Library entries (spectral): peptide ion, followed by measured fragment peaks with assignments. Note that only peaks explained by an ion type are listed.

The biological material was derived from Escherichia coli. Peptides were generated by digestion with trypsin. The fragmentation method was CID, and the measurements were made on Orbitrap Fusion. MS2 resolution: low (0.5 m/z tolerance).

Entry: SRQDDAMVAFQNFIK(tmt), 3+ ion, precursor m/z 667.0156
376.3 670 y1
377.3 99 y1+i
487.7 124 b9^2
489.3 750 y2
490.2 208 y2+i
561.3 190 b10^2
625.4 85 b11^2
636.4 318 y3
637.3 83 y3+i
655.3 244 b6-H2O
699.3 97 y10^2
733.5 72 y4-NH3
750.5 189 y4
755.8 999 b13^2
812.5 720 b14^2
878.5 174 y5
903.3 124 b8
Match confidence: 0.99